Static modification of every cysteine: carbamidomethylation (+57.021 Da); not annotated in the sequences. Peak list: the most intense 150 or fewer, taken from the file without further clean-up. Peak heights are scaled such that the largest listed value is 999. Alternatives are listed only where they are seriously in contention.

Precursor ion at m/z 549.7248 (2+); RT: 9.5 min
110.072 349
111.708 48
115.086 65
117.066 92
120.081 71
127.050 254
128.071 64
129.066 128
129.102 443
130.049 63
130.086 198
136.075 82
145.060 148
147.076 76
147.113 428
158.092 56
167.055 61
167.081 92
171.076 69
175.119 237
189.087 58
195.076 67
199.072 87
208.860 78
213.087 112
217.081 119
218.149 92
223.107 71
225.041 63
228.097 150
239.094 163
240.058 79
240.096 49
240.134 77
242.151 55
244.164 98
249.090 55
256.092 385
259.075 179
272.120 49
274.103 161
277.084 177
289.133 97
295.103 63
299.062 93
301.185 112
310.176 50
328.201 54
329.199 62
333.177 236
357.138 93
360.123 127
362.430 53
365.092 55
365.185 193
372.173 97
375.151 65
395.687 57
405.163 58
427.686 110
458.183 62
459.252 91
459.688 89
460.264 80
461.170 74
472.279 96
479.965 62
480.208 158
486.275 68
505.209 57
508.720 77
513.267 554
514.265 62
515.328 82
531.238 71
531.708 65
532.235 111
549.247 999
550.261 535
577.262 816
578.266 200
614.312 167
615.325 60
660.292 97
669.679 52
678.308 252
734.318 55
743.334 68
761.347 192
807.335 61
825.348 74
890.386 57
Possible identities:
* GSEM(ox)TPDM(ox)AK | near certain
Modifications: oxidation on M4 and oxidation on M8
Matched intensity: 44%
Stretches of unproven order: G1-S2
Ions assigned:
577.262,y5
513.267,y5-64
129.102,y1-18
147.113,y1
256.092,b3-18
127.050,b2-18
678.308,y6
578.266,y5 isotope
130.086,y1-17
365.185,y3
761.347,y7-64
614.312,y6-64
274.103,b3
480.208,y4
145.060,b2
360.123,int PDM(ox)
301.185,y3-64
660.292,y6-18
289.133,y5^2+
357.138,b4-64
218.149,y2
117.066,a2
825.348,y7
461.170,int M(ox)TPD
807.335,y7-18
890.386,y8-64

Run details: The digest was prepared with trypsin. Setup: Q Exactive, HCD.